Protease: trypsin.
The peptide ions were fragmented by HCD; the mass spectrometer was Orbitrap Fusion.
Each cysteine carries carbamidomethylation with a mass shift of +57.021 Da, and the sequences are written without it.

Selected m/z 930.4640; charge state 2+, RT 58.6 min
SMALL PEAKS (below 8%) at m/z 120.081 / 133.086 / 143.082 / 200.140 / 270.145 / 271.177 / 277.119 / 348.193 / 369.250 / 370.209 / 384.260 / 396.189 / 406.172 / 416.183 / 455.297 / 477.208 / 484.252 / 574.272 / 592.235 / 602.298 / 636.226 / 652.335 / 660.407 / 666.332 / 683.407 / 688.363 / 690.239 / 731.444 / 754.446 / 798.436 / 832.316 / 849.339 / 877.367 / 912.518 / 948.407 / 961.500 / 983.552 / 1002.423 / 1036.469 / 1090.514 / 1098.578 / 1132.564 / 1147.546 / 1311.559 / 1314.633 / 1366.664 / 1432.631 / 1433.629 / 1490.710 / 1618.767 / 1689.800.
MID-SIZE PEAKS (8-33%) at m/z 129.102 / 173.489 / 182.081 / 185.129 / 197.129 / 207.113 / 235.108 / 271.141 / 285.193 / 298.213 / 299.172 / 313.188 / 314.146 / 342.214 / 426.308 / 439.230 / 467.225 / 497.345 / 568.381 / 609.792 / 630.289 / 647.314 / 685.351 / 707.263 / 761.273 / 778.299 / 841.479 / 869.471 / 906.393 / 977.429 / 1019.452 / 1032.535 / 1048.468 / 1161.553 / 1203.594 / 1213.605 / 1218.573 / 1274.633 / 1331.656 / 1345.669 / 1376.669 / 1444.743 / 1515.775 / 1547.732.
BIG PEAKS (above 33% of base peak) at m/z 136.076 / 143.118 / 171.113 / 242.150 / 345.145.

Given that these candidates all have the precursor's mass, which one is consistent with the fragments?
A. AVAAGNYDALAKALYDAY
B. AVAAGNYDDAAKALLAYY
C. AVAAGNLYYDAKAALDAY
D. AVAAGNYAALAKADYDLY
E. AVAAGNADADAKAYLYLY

B.

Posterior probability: 99%
Fragment matches:
| m/z | ion |
|---|---|
| 136.076 | imm. Y |
| 143.082 | internal AA |
| 143.118 | a2 |
| 171.113 | b2 |
| 182.081 | y1 |
| 185.129 | internal AL |
| 200.140 | internal AK |
| 207.113 | internal AY-CO |
| 235.108 | internal AY |
| 242.150 | b3 |
| 271.177 | internal AAK |
| 285.193 | a4 |
| 298.213 | internal ALL |
| 299.172 | internal VAAG |
| 313.188 | b4 |
| 314.146 | internal AAGN |
| 342.214 | a5 |
| 345.145 | y2 |
| 348.193 | internal LAY |
| 369.250 | internal ALLA |
| 370.209 | b5 |
| 384.260 | internal AKAL |
| 406.172 | internal AGNY |
| 416.183 | y3 |
| 426.308 | internal KALL |
| 467.225 | b6-NH3 |
| 484.252 | b6 |
| 574.272 | b12^2+ |
| 609.792 | b13^2+ |
| 630.289 | b7-NH3 |
| 647.314 | b7 |
| 666.332 | b14^2+ |
| 841.479 | y7 |
| 877.367 | b9 |
| 912.518 | y8 |
| 948.407 | b10 |
| 983.552 | y9 |
| 1002.423 | b11-NH3 |
| 1019.452 | b11 |
| 1098.578 | y10 |
| 1147.546 | b12 |
| 1213.605 | y11 |
| 1218.573 | b13 |
| 1314.633 | b14-NH3 |
| 1331.656 | b14 |
| 1376.669 | y12 |
| 1444.743 | b15 |
| 1490.710 | y13 |
| 1515.775 | b16 |
| 1547.732 | y14 |
| 1618.767 | y15 |
| 1689.800 | y16 |